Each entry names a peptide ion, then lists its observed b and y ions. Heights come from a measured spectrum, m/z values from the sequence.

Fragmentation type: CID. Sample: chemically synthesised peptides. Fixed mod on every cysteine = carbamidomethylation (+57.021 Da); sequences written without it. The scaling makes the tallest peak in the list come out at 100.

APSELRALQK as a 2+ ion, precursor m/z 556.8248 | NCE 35
169.097 3 b_2
256.129 2 b_3
275.171 6 y_2
327.682 1 b_6^2
364.742 3 y_6^2
385.172 6 b_4
388.255 3 y_3
419.743 3 b_8^2
429.264 3 y_7^2
459.293 8 y_4
472.780 26 y_8^2
483.772 13 b_9^2
498.256 2 b_5
521.306 100 y_9^2
615.394 11 y_5
654.357 11 b_6
725.394 7 b_7
728.478 22 y_6
838.478 43 b_8
857.520 9 y_7
944.552 31 y_8
966.537 53 b_9
1041.605 2 y_9

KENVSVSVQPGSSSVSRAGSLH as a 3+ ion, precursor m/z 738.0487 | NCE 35
242.629 3 y_5^2
258.145 3 b_2
269.161 4 y_2
320.680 2 y_6^2
329.182 2 b_6^2
356.193 5 y_3
364.196 4 y_7^2
372.188 2 b_3
413.214 5 y_4
422.232 3 b_8^2
457.246 5 y_9^2
471.256 10 b_4
484.251 6 y_5
486.261 5 b_9^2
500.762 8 y_10^2
534.788 5 b_10^2
544.278 8 y_11^2
558.288 6 b_5
563.299 4 b_11^2
572.789 8 y_12^2
606.815 59 b_12^2
621.315 93 y_13^2
640.353 9 y_6
650.331 8 b_13^2
657.357 22 b_6
685.345 16 y_14^2
693.847 14 b_14^2
727.385 18 y_7
743.381 2 b_15^2
744.389 8 b_7
778.395 31 y_16^2
786.897 4 b_16^2
826.453 13 y_8
827.929 15 y_17^2
843.457 32 b_8
864.947 8 b_17^2
871.445 42 y_18^2
900.466 8 b_18^2
913.485 16 y_9
920.979 15 y_19^2
928.977 9 b_19^2
971.516 44 b_9
972.493 23 b_20^2
978.001 11 y_20^2
1000.517 13 y_10
1029.035 100 b_21^2
1042.522 44 y_21^2
1068.568 3 b_10
1087.549 10 y_11
1125.590 3 b_11
1144.571 4 y_12
1212.622 9 b_12
1241.623 42 y_13
1369.682 3 y_14

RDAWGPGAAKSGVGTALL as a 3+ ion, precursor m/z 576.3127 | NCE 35
245.186 5 y_2
316.223 1 y_3
343.172 1 b_3
406.196 7 b_8^2
441.714 10 b_9^2
474.292 5 y_5
505.762 11 b_10^2
529.252 1 b_4
549.278 4 b_11^2
586.273 2 b_5
627.323 9 b_13^2
655.834 2 b_14^2
706.357 12 b_15^2
717.414 5 y_8
740.347 1 b_7
741.876 100 b_16^2
785.915 2 y_17^2
798.418 74 b_17^2
811.385 1 b_8
845.509 2 y_9
882.422 2 b_9

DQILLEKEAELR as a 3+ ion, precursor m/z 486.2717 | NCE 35
175.119 2 y_1
209.126 2 y_3^2
244.093 23 b_2
288.203 7 y_2
357.177 10 b_3
373.214 17 y_6^2
417.246 5 y_3
420.745 2 b_7^2
437.735 6 y_7^2
470.261 6 b_4
494.277 11 y_8^2
520.785 2 b_9^2
550.819 42 y_9^2
583.345 2 b_5
585.306 3 b_10^2
607.361 100 y_10^2
617.325 16 y_5
641.848 2 b_11^2
671.390 1 y_11^2
712.388 3 b_6
745.420 24 y_6

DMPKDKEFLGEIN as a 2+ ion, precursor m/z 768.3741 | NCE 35
246.145 3 y_2
247.075 4 b_2
344.127 1 b_3
432.209 3 y_4
472.222 3 b_4
532.767 1 y_9^2
545.293 4 y_5
552.773 2 b_9^2
581.284 5 b_10^2
587.249 9 b_5
596.814 7 y_10^2
645.340 100 y_11^2
645.805 71 b_11^2
692.361 9 y_6
702.347 53 b_12^2
710.861 66 y_12^2
715.344 9 b_6
821.404 3 y_7
844.387 8 b_7
949.499 10 y_8
991.455 12 b_8
1064.526 11 y_9
1104.539 30 b_9
1161.561 7 b_10
1192.621 4 y_10
1289.674 10 y_11
1290.604 13 b_11

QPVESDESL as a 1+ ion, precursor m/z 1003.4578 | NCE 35
348.177 4 y_3
454.230 8 b_4
463.203 4 y_4
541.262 6 b_5
550.235 42 y_5
656.289 15 b_6
679.278 100 y_6
778.346 31 y_7
785.331 67 b_7
872.363 81 b_8
875.399 21 y_8

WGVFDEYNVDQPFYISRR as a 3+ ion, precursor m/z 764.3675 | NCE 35
244.108 5 b_2
343.176 7 b_3
469.764 4 y_7^2
490.245 1 b_4
533.793 13 y_8^2
591.307 8 y_9^2
605.272 3 b_5
640.841 6 y_10^2
697.862 26 y_11^2
734.314 2 b_6
779.394 38 y_12^2
843.915 29 y_13^2
901.429 35 y_14^2
974.963 100 y_15^2
1024.497 25 y_16^2
1053.008 23 y_17^2
1066.579 2 y_8
1225.516 3 b_10